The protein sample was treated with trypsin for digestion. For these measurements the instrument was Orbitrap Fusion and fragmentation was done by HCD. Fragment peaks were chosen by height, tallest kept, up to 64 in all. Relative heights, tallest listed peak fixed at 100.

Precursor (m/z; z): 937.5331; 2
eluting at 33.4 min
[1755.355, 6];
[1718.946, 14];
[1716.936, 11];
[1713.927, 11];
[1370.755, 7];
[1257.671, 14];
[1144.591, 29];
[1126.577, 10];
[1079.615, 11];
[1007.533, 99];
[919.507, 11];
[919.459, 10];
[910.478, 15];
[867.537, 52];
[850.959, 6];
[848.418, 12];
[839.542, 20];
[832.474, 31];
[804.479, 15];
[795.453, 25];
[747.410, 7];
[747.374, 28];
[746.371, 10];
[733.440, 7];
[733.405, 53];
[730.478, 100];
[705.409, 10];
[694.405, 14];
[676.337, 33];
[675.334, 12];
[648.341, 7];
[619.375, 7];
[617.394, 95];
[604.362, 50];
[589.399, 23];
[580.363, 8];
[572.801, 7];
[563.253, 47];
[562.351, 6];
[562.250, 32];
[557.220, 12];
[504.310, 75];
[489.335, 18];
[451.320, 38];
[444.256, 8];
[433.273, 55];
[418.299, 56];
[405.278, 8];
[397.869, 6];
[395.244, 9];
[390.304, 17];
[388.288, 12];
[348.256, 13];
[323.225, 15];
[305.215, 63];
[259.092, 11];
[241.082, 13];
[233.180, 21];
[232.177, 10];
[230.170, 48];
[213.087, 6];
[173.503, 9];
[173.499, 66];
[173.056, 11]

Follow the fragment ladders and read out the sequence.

For the precursor at m/z 937.5331 in charge state 2+, the neutral mass is 1873.052 Da.

y ladder, read from the C-terminal end, beginning with water plus a proton (19.018):
y1 451.320: +432.302 = K(+304.21)
y2 580.363: +129.043 = E
y3 694.405: +114.042 = N
y4 795.453: +101.048 = T
y5 910.478: +115.025 = D
y6 1007.533: +97.055 = P
y7 1144.591: +137.058 = H
y8 1257.671: +113.080 = L/I
y9 1370.755: +113.084 = L/I
MH+ minus the last y ion: 503.30 = a gap that may be A + Q, after taking off the terminal +304.21 (this step gives no order)

Reading from the N-terminal end, the b series starts at a proton (1.007):
b1 433.273: +432.266 = Q with the terminal +304.21
b2 504.310: +71.037 = A
b3 617.394: +113.084 = L/I
b4 730.478: +113.084 = L/I
b5 867.537: +137.059 = H
b7 1079.615: +212.078 = a gap that may be D + P (this step gives no order)

Assigned peptide (+304.21)-QAILHPDTNEK(+304.21), theoretical mass 1873.055 Da. These steps cannot tell L from I.

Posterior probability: 0.99
Peak annotations: internal PD = 213.087, tag ion = 305.215, a1 = 405.278, b1 = 433.273, y1 = 451.320, b2 = 504.310, internal PDTNE = 557.220, y2-H2O = 562.351, y7^2 = 572.801, y2 = 580.363, a3 = 589.399, b3 = 617.394, y3 = 694.405, b4 = 730.478, y4 = 795.453, a5 = 839.542, b5 = 867.537, y5 = 910.478, y6 = 1007.533, b7 = 1079.615, y7-H2O = 1126.577, y7 = 1144.591, y8 = 1257.671, y9 = 1370.755